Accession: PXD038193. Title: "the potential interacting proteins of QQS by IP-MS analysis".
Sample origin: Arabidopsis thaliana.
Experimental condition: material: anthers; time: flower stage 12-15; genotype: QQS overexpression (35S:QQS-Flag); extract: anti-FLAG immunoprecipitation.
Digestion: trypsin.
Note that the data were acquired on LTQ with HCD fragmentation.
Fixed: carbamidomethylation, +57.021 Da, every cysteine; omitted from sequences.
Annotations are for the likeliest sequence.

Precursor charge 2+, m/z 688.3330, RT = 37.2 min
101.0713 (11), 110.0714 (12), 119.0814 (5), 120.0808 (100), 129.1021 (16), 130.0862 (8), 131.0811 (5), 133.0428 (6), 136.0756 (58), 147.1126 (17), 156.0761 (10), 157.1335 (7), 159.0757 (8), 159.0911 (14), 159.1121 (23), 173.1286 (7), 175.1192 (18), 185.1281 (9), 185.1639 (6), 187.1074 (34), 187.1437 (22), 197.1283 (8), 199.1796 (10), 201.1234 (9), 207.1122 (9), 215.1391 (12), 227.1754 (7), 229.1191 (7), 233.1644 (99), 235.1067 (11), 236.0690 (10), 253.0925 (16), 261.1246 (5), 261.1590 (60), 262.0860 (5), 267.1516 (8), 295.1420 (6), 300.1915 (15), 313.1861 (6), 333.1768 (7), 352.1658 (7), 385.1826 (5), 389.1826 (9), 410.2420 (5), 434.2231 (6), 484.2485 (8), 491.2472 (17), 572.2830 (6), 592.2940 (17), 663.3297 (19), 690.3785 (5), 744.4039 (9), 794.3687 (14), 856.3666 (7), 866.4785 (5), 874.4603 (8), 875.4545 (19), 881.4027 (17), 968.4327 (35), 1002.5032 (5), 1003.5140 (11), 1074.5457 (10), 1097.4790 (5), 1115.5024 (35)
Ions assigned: 147.1126 -> y1 +K | 333.1768 -> y3 +GE | 434.2231 -> y4 +T | 491.2472 -> y5 +G | 592.2940 -> y6 +T | 663.3297 -> y7 +A | 794.3687 -> y8 +M | 881.4027 -> y9 +S | 968.4327 -> y10 +S | 1115.5024 -> y11 +F | 261.1590 -> b2 +LF | 129.1021 -> y1-H2O | 130.0862 -> y1-NH3 | 233.1644 -> a2 | 131.0811 -> TG-CO internal | 159.0757 -> TG internal | 207.1122 -> FS-CO internal | 235.1067 -> FS internal | 295.1420 -> FF internal | 120.0808 -> immonium F
First choice: LFFSSMATGTGEK 0.99
Formula: C61H94N14O20S; Error: +1.8 ppm; Explained intensity: 51%; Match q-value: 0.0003; Observed mass: 1374.651 Da; Order not fixed by the main ion series: L1-F2, G11-E12